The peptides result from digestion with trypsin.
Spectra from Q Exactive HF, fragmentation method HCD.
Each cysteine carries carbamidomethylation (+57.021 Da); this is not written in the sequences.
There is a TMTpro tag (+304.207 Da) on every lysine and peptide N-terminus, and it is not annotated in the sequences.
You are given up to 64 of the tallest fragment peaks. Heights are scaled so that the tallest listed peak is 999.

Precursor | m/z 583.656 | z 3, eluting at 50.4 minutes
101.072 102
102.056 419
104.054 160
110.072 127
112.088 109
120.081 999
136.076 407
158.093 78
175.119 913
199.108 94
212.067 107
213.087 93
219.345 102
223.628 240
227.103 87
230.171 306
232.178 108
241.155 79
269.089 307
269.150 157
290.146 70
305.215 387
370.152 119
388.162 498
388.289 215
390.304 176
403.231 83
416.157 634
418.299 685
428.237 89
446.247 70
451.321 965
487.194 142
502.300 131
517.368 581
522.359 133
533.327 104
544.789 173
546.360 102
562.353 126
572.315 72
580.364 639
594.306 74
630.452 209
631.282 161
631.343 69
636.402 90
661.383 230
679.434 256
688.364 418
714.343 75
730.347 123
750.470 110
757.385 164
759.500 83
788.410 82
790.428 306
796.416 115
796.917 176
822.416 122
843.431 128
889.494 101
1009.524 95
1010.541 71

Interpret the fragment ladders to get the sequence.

The precursor at m/z 583.656 with charge 3+ has a neutral mass of 1747.946 Da.

From a start of water plus a proton (19.018), the y ions read from the C-terminal end:
y1 175.119: +156.101 = R
y2 290.146: +115.027 = D
y3 446.247: +156.101 = R
The whole peptide (MH+) lies 1302.71 above the last y ion, matching an unresolved gap

b series, read from the N-terminus, beginning at a proton (1.007):
b1 418.299: +417.292 = L/I with the terminal +304.21
b2 546.360: +128.061 = Q
b3 661.383: +115.023 = D
b4 790.428: +129.045 = E
b5 889.494: +99.066 = V

Between the cleavages of b 889.494 and y 446.247, by the precursor mass: 414.22 = an unresolved gap

That gives LQDEV<414.22>RDR; these steps do not settle the rest. Any L could be I.

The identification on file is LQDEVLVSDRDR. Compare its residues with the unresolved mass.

- LVSD: calculated 414.211, observed 414.22
Calculated mass 1747.939 Da; observed 1747.946 Da.

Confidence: 99%
Peak labels:
175.12	y1
418.30	b1
102.06	imm. E
305.22	cleaved tag
790.43	b4
223.63	y3^2
661.38	b3
390.30	a1
544.79	y9^2
631.28	y5-NH3
843.43	y7-NH3
730.35	y6-NH3
112.09	imm. R-NH3
546.36	b2
101.07	imm. Q
889.49	b5
428.24	y3-H2O
158.09	y1-NH3
446.25	y3
290.15	y2